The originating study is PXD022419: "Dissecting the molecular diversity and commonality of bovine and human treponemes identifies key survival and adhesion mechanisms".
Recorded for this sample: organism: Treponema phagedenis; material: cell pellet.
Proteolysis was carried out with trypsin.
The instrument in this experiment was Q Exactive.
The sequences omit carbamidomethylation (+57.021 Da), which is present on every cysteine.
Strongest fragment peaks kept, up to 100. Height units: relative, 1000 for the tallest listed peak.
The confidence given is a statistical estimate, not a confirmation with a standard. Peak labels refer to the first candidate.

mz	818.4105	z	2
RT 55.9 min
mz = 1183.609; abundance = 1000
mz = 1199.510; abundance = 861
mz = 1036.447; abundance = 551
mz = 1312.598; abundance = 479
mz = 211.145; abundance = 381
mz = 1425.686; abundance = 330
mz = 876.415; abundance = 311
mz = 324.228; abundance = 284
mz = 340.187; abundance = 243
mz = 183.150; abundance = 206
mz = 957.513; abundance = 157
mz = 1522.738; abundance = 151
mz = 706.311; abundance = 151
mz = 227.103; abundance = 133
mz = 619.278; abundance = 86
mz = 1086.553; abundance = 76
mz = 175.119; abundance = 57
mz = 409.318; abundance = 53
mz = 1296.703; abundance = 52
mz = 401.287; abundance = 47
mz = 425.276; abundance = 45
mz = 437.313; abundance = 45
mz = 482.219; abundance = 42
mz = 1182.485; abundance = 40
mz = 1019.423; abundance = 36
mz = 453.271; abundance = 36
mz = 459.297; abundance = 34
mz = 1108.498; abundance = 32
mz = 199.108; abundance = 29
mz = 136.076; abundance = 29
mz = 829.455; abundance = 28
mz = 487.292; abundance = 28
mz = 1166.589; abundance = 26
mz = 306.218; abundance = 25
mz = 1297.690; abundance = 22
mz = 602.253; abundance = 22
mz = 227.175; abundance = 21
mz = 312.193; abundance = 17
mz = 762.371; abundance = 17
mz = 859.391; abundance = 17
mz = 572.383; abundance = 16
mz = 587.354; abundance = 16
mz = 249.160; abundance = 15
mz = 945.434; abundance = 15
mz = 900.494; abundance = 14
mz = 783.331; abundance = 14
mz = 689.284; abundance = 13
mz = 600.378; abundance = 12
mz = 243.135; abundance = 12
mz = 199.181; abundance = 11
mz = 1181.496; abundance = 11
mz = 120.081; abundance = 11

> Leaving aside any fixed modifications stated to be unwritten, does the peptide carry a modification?
None to report.

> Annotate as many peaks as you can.
120.081 [F immonium], 136.076 [Y immonium], 175.119 [y1], 183.150 [a2], 199.181 [internal LL-CO], 211.145 [b2], 227.175 [internal LL], 306.218 [b3-H2O], 324.228 [b3], 409.318 [a4], 437.313 [b4], 482.219 [y3], 487.292 [internal PLLY], 572.383 [a5], 600.378 [b5], 602.253 [y4-NH3], 619.278 [y4], 689.284 [y5-NH3], 706.311 [y5], 859.391 [y7-NH3], 876.415 [y7], 1019.423 [y8-NH3], 1036.447 [y8], 1181.496 [y9-H2O], 1182.485 [y9-NH3], 1199.510 [y9], 1312.598 [y10], 1425.686 [y11], 1522.738 [y12]

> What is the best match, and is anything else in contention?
{"LPLLYCGLSHCFR": "99%"}
Probably co-isolated: LPELPEGANQADILR (2+, m/z 818.44): 340.187 [b3], 401.287 [y3], 453.271 [b4], 587.354 [y5], 829.455 [y7], 900.494 [y8], 957.513 [y9], 1086.553 [y10], 1183.609 [y11]